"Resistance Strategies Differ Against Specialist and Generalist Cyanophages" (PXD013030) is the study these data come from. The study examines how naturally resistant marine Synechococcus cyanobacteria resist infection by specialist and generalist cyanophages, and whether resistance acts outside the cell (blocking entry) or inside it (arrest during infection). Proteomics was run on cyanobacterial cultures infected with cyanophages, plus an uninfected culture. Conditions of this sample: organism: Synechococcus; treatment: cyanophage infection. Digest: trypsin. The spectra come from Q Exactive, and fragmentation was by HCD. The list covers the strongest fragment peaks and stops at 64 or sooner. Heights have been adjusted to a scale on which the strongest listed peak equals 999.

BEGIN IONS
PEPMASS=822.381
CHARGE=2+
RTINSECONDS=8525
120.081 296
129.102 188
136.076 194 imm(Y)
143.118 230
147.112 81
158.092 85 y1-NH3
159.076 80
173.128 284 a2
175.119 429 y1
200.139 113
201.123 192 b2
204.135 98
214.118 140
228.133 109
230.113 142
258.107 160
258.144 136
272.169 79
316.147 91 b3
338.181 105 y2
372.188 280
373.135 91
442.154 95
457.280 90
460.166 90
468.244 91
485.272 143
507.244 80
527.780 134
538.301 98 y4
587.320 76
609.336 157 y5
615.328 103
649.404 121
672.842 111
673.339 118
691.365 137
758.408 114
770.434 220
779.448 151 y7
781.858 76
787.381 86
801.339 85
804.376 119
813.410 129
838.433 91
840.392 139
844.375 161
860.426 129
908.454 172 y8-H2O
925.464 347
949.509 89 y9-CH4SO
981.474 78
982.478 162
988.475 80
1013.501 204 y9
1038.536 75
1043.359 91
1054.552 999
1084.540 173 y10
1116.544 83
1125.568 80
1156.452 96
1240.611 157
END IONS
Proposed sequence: SLDDEASM[Oxidation]GLATVYR
Posterior probability: 0.99
Molecular formula: C68H110N18O27S; Calculated monoisotopic mass: 1642.7509 Da; Backbone bonds with an ion: 9 of 14